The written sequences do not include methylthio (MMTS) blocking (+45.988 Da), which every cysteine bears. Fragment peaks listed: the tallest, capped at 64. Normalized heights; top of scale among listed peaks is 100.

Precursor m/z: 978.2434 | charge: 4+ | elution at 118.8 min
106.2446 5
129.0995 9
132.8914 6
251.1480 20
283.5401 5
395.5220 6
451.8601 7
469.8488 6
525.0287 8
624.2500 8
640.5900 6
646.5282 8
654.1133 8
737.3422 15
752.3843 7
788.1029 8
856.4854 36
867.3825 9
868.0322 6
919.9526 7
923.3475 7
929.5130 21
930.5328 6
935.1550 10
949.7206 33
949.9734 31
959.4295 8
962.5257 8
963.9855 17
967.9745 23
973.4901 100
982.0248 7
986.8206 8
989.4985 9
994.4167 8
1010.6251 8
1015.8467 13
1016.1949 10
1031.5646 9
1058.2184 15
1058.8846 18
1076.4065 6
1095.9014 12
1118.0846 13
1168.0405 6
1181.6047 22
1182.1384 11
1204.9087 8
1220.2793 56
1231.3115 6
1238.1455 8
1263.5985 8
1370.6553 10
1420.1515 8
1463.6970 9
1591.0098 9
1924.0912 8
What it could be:
  LHDEEIQELQ(deam)AQIQEQHVQIDVDVSKPDLTAALR | doubtful, 25%
  LHDEEIQELQAQ(deam)IQEQHVQIDVDVSKPDLTAALR | doubtful, 20%
  LHDEEIQ(deam)ELQAQIQEQHVQIDVDVSKPDLTAALR | doubtful, 20%
  LHDEEIQELQAQIQEQHVQIDVDVSKPDLTAALR picked at isotope +1 | doubtful, 10%
Measured neutral mass: 3908.944 Da
Interpreted peaks, taking the likeliest candidate:
106.2446 5 unknown
129.0995 9 unknown
132.8914 6 unknown
251.1480 20 b2
283.5401 5 unknown
395.5220 6 unknown
451.8601 7 unknown
469.8488 6 unknown
525.0287 8 unknown
624.2500 8 b5
640.5900 6 unknown
646.5282 8 unknown
654.1133 8 unknown
737.3422 15 b6
752.3843 7 unknown
788.1029 8 unknown
856.4854 36 y8
867.3825 9 unknown
868.0322 6 unknown
919.9526 7 unknown
923.3475 7 unknown
929.5130 21 unknown
930.5328 6 unknown
935.1550 10 y25^3
949.7206 33 unknown
949.9734 31 y33^4
959.4295 8 unknown
962.5257 8 unknown
963.9855 17 unknown
967.9745 23 unknown
973.4901 100 unknown
982.0248 7 unknown
986.8206 8 unknown
989.4985 9 unknown
994.4167 8 unknown
1010.6251 8 unknown
1015.8467 13 y27^3
1016.1949 10 unknown
1031.5646 9 unknown
1058.2184 15 unknown
1058.8846 18 unknown
1076.4065 6 unknown
1095.9014 12 unknown
1118.0846 13 unknown
1168.0405 6 unknown
1181.6047 22 y21^2
1182.1384 11 unknown
1204.9087 8 unknown
1220.2793 56 unknown
1231.3115 6 unknown
1238.1455 8 y22^2
1263.5985 8 b21^2
1370.6553 10 b23^2
1420.1515 8 b24^2
1463.6970 9 b25^2
1591.0098 9 unknown
1924.0912 8 unknown

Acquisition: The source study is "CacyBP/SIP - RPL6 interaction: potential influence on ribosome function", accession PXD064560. The sample was taken from Mus musculus. Sample details: strain: NB2a neuroblastoma cell line; material: cell lysate. The peptides come from proteins digested with trypsin.